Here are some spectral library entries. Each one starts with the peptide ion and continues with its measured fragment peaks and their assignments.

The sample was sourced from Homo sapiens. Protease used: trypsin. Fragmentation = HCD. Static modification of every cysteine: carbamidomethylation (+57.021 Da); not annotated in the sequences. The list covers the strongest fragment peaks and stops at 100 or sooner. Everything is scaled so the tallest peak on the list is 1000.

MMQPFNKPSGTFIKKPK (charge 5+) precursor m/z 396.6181
120.081|1000 (Imm-F)
129.102|528 (y1-H2O)
551.835|355 (y10^2)
104.053|238 (Imm-M)
565.292|222
209.092|187
244.166|165 (y2)
101.071|159 (Imm-Q)
199.181|157
432.257|143
226.119|134
113.071|132
391.233|124
340.133|121
542.829|117 (y10-H2O^2)
185.165|114
564.289|106
448.938|100 (y12^3)
235.093|99 (a2)
222.093|97
391.148|92 (b3)
161.074|90
604.345|89
175.119|83
263.088|73 (b2)
184.108|73
187.090|73
226.154|73 (y2-H2O)
213.160|73
533.302|71
147.113|70 (y1)
678.374|70
500.356|68 (y4)
498.299|62 (y13^3 isotope)
217.135|59
372.260|57 (y3)
198.091|54
497.962|54 (y13^3)
501.742|49
103.055|49
580.309|48
443.265|47
482.255|46
198.123|46
503.309|42 (y9^2)
243.146|42
613.439|42 (y5)
433.250|41
185.092|41
488.199|39 (b4)
442.935|39
227.176|39
102.055|38
288.203|38
451.243|37
227.633|37
367.143|36
260.106|35
167.081|35
398.239|34
360.710|34
499.287|33
245.128|33
257.197|32
130.087|32 (y1-NH3)
380.757|32 (y6^2)
181.097|32
362.203|31
531.327|31
149.074|31
369.224|31
549.278|30
417.248|30
414.255|30
530.646|30
189.069|29
610.313|29
157.133|28
368.127|27
534.318|27
494.305|27 (y9-H2O^2)
530.321|27
593.295|27
215.084|26
533.823|26
110.072|26
157.097|25
859.518|25
246.156|25
374.119|24 (b3-NH3)
598.330|24
585.298|24
615.882|23 (y11^2)
262.151|23
454.258|23
1005.611|23 (y9)
343.156|23
567.321|22
142.069|22
437.591|22
Confidence: 99%

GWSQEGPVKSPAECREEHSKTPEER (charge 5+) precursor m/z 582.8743
477.740|1000
216.113|376 (a2)
129.102|325
667.815|301
132.081|296
244.108|271 (b2)
668.066|234
130.065|211
526.267|205
110.071|196 (Imm-H)
667.565|179
187.086|178
216.097|163
530.256|135 (y4)
671.856|132
251.150|129
175.119|124 (y1)
817.415|111
201.123|111
749.342|108
759.409|95
304.161|91 (y2)
105.066|86
631.303|86 (y5)
818.055|83 (y21^3)
579.053|83
577.607|83
136.075|82
775.039|81 (y20^3)
166.061|79
229.118|73
954.474|71
641.802|70
279.097|69
579.304|69
545.585|69
661.323|66
663.309|65
577.271|64
348.202|60
482.733|57
517.262|56
181.061|54
663.062|53
641.553|52
265.632|51 (y4^2)
573.802|51
195.087|49
539.582|49
760.401|48
674.361|48
927.922|47 (y15^2)
159.091|45 (Imm-W)
475.262|45
147.113|44
690.659|42 (y17^3)
647.961|41 (y16^3)
199.086|41
971.435|39 (y16^2)
102.055|39 (Imm-E)
756.032|39 (y19^3)
183.149|38
234.123|38
679.985|38
211.144|37
727.371|36
519.908|36 (y12^3)
723.892|35
199.071|35
216.134|34
155.081|33
251.102|33
691.825|33
793.893|33
300.155|32
576.976|32
613.793|31
659.059|31
120.081|30
574.292|30
345.140|30 (int(SQE))
235.118|29
609.542|28
812.383|28
646.056|28
734.429|28
1082.473|28
468.735|27
506.611|26
169.133|26
739.283|25
637.296|24
699.327|24
713.332|24
692.073|24
654.553|24
618.949|24 (y15^3)
223.155|23
101.071|23 (Imm-Q)
130.086|23
Confidence: 99%

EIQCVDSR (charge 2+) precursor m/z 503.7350
636.275|1000 (y5)
262.151|972 (y2)
215.139|860 (a2)
197.128|645
101.071|611 (Imm-Q)
299.063|607
377.178|538 (y3)
764.335|464 (y6)
86.097|411 (Imm-L/I)
167.055|397
353.180|338 (b3-H2O)
373.664|325 (y6-H2O^2)
300.060|286
476.243|281 (y4)
747.305|279 (y6-NH3)
415.036|187
84.045|130 (Imm-E-H2O)
72.081|130 (Imm-V)
129.066|110
70.065|99
359.029|98
157.193|97
456.255|96
130.191|95
225.124|92 (b2-H2O)
272.068|91
175.119|91 (y1)
158.118|87
482.185|87
806.381|86
114.950|85
154.394|77
91.742|75
245.991|74
71.154|73
Confidence: 99%

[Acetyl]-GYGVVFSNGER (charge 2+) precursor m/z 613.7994
320.127|1000 (b3)
808.401|910 (y7)
709.333|673 (y6)
840.502|343
419.196|323 (b4)
263.105|323 (b2)
136.077|322 (Imm-Y)
562.262|224 (y5)
285.133|201
420.754|150
391.201|138 (a4)
964.492|109 (y9)
955.529|97
907.474|97 (y8)
175.121|91 (y1)
644.376|84
357.071|77
475.230|71 (y4)
254.152|70
454.977|66
159.078|62
791.382|61 (y7-NH3)
284.011|61
129.103|57
914.469|55
743.442|54
358.070|52
356.073|51
361.184|48 (y3)
843.430|31
548.823|30
305.994|29
692.307|29 (y6-NH3)
120.082|29 (Imm-F)
512.763|27
691.320|26 (y6-H2O)
509.995|26
229.119|25
465.968|25
605.787|24
518.263|23 (b5)
496.997|23
790.397|22 (y7-H2O)
479.980|21
213.994|21
294.185|20
131.083|20
480.281|20
147.114|19
675.395|19
515.333|19
571.390|19
604.787|19
272.174|18
1025.505|18
169.135|18
292.167|18
387.193|18
255.021|17
545.238|17 (y5-NH3)
406.669|16
297.030|16
134.994|16
221.093|15 (int(YG))
401.184|14 (b4-H2O)
313.029|14
315.134|14
200.105|14
651.358|13
219.150|13
285.461|13
256.007|12
141.066|12
197.131|12
171.151|11
187.629|11
176.736|10
193.100|10 (int(YG-CO))
Confidence: 99%

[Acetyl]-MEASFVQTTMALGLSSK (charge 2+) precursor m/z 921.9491
443.157|1000 (b4-H2O)
590.226|616 (b5-H2O)
303.100|550 (b2)
1136.591|451 (y11)
491.282|425 (y5)
374.136|371 (b3)
1235.657|349 (y12)
1008.538|315 (y10)
321.175|271 (y3)
461.167|204 (b4)
907.486|194 (y9)
675.400|191 (y7)
174.058|185 (b1)
270.107|185
604.363|183 (y6)
707.299|171 (b6)
1382.723|157 (y13)
806.442|145 (y8)
1119.574|124 (y11-NH3)
608.237|122 (b5)
1118.582|107 (y11-H2O)
1469.754|104 (y14)
234.143|90 (y2)
434.259|85 (y4)
219.173|70
908.505|57
1001.434|56
1019.448|37 (b9-H2O)
146.063|36 (a1)
147.112|35 (y1)
1452.746|34 (y14-NH3)
129.102|33 (y1-H2O)
1217.653|33 (y12-H2O)
120.081|32 (Imm-F)
855.421|30
261.089|30
1218.635|29 (y12-NH3)
252.097|28
417.176|28
936.411|27 (b8)
1150.489|27 (b10-H2O)
235.105|27 (int(SF))
1441.238|25
692.346|24
1260.195|23
343.207|22
392.126|22
1624.706|21
902.557|21
1006.628|20
991.474|20
452.150|20
412.213|16
405.218|16
219.150|15
401.789|14
201.085|14 (int(EA))
207.111|13 (int(SF-CO))
198.401|13
130.086|12 (y1-NH3)
173.090|11 (int(EA-CO))
139.100|11
135.599|10
149.426|10
Confidence: 99%